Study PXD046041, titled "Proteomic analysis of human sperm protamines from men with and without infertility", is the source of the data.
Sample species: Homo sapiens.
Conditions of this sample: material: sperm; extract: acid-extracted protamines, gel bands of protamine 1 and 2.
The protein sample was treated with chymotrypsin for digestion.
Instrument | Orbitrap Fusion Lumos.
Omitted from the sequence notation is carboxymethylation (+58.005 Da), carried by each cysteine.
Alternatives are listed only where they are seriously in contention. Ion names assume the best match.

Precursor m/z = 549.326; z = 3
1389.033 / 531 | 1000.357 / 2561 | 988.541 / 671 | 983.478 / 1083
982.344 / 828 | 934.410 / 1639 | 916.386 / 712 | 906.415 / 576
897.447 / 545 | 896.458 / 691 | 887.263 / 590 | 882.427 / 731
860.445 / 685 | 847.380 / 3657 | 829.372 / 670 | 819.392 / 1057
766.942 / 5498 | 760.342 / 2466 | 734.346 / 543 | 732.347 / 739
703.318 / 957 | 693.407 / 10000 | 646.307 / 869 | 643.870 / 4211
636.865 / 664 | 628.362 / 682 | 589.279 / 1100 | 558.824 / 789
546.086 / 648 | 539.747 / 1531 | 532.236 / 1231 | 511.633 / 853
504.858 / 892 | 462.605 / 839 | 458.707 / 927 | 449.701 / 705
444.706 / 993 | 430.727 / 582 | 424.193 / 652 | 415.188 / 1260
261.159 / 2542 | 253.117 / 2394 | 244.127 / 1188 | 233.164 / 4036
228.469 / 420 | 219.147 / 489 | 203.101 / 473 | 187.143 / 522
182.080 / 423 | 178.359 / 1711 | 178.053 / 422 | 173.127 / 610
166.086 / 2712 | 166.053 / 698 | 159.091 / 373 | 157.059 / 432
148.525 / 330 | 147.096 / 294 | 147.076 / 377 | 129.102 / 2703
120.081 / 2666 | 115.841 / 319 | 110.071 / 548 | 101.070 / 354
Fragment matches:
ion	m/z
y6	732.347
y7	860.445
y7^2+	430.727
y8	988.541
y9^2+	558.824
y11^2+	643.870
y12^2+	693.407
y12^3+	462.605
y13^2+	766.942
y13^3+	511.633
b2	261.159
a2	233.164
immonium F	120.081
Sequences that fit:
  IFVGIKKKEERADL (0.99)
Modified residues: none | Theoretical neutral mass: 1644.9563 Da | Matched intensity: 41% | Bond coverage: 7 of 13 | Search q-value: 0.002 | Neutral mass: 1644.956 Da | Order taken from the database: G4-I5, E9-L14